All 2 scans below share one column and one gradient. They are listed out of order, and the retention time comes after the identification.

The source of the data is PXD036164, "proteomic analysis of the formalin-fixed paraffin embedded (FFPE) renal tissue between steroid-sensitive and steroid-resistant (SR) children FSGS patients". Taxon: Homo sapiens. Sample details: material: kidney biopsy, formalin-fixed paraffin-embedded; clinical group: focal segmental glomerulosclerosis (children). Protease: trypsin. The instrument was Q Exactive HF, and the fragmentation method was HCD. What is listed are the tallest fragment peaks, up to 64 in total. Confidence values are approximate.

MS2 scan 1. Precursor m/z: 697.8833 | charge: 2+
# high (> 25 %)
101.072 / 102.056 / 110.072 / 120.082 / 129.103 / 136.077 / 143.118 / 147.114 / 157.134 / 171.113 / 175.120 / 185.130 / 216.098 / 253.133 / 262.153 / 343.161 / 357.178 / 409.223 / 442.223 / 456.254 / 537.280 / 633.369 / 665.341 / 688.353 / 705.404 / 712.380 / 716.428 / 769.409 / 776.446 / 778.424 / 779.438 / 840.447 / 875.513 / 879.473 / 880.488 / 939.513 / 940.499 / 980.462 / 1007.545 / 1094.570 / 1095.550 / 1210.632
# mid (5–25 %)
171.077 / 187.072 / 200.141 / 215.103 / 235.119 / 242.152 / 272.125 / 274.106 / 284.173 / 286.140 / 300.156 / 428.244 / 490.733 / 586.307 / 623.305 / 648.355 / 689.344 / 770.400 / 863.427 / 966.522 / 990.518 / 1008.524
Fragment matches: {"147.114": "y1", "284.173": "y2", "712.380": "y6", "769.409": "y7", "840.447": "y8", "939.513": "y9", "1210.632": "y12", "185.130": "b2", "242.152": "b3", "357.178": "b4", "456.254": "b5", "129.103": "y1-H2O", "705.404": "y7-CH4SO", "776.446": "y8-CH4SO", "875.513": "y9-CH4SO", "157.134": "a2", "272.125": "int GDV", "286.140": "int IGD", "110.072": "immonium H"}
Sequence: AIGDVVAGPM[Oxidation]LAHK
Est. probability: 85%
Close rivals: AIGDVVAGP[Oxidation]MLAHK 15%
Recorded at 22.0 min

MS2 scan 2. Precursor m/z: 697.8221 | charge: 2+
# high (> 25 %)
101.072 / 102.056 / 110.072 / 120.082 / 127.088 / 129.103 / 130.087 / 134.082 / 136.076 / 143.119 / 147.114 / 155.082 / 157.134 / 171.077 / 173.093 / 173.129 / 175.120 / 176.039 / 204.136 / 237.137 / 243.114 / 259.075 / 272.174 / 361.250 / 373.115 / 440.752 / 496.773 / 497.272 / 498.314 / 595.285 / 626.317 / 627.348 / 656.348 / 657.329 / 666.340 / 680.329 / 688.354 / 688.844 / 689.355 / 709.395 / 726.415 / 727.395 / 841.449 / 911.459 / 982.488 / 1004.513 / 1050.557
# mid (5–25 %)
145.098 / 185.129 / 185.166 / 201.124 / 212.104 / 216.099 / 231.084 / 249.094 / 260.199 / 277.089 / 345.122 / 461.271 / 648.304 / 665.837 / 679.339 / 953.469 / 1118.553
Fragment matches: {"147.114": "y1", "260.199": "y2", "361.250": "y3", "498.314": "y4", "627.348": "y5", "726.415": "y6", "841.449": "y7", "1004.513": "y8", "1118.553": "y9", "176.039": "b1", "277.089": "b2", "129.103": "y1-H2O", "130.087": "y1-NH3", "709.395": "y6-NH3", "259.075": "b2-H2O", "373.115": "b3-H2O", "249.094": "a2", "102.056": "immonium E", "110.072": "immonium H", "136.076": "immonium Y"}
Sequence: [Formyl]-M[Oxidation]TNYDVEHTIK
Est. probability: 90%
Recorded at 18.9 min